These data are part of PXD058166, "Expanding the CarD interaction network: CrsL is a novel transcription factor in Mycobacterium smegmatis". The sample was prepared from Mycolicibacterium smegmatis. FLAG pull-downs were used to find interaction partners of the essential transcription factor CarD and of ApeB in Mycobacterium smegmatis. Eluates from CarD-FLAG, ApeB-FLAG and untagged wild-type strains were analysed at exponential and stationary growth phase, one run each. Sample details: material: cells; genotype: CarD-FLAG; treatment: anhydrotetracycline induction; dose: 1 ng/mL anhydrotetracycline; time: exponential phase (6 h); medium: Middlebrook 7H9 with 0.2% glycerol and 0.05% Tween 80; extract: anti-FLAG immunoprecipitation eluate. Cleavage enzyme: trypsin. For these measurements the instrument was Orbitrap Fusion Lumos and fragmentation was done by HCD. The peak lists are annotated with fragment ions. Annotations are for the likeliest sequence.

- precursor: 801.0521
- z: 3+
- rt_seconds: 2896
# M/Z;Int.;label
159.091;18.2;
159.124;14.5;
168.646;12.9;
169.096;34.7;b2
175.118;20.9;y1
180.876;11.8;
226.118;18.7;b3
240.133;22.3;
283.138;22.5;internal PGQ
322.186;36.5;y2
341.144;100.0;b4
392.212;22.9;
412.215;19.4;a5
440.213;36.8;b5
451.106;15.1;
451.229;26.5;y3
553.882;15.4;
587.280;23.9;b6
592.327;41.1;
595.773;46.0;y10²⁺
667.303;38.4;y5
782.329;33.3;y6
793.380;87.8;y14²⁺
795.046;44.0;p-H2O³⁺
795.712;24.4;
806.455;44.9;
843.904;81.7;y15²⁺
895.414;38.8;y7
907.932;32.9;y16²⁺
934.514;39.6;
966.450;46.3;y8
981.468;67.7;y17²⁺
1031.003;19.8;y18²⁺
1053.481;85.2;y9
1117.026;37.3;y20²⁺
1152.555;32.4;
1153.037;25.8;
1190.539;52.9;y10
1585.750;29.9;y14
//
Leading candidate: PAGDVFQTPGQLHSALDTDEFR
Match probability: 99%
Modified residues: none
Chemical formula: C105H157N29O36
Calculated monoisotopic mass: 2400.1346 Da
Error: -0.1 ppm
Intensity explained: 76%
Backbone bonds with an ion: 16 of 21
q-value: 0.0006
Protein match: DNA topoisomerase 1 (topA, A0R5D9)
Protein's organism: Mycolicibacterium smegmatis